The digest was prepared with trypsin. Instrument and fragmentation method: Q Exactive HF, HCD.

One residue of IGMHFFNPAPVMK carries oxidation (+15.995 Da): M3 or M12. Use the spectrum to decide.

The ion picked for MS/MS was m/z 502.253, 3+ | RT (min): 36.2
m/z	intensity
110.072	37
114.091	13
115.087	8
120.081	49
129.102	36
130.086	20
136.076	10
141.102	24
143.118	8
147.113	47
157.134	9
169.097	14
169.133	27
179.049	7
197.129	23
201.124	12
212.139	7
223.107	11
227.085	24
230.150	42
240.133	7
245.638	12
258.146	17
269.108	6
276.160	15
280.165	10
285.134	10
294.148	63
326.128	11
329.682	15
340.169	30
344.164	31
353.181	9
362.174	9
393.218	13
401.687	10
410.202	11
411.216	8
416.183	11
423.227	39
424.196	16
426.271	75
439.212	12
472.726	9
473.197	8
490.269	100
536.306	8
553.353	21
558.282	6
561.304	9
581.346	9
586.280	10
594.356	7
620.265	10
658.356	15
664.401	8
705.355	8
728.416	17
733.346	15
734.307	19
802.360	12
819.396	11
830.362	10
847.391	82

Evidence: y2 at 294.148, y4 at 490.269 and b7 at 847.391. Fits M12. Does not fit M3. M12 bears the modification, and the peptide is IGMHFFNPAPVM(ox)K.

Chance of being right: 99%
Matched peaks: {"110.072": "imm(H)", "120.081": "imm(F)", "129.102": "y1-18", "130.086": "y1-17", "141.102": "int(PA-28)", "143.118": "a2", "147.113": "y1", "169.097": "int(PA)", "169.133": "int(PV-28)", "197.129": "int(PV)", "230.150": "y2-64", "245.638": "y4(2+)", "269.108": "int(MH)", "285.134": "int(HF)", "294.148": "y2", "326.128": "int(GMH)", "329.682": "y6(2+)", "344.164": "int(PVM(ox))", "393.218": "y3", "411.216": "a4", "424.196": "b7(2+)", "426.271": "y4-64", "439.212": "b4", "472.726": "b8(2+)", "473.197": "int(GMHF)", "490.269": "y4", "558.282": "a5", "561.304": "y5", "586.280": "b5", "594.356": "y6-64", "658.356": "y6", "705.355": "a6", "733.346": "b6", "819.396": "a7", "830.362": "b7-17", "847.391": "b7"}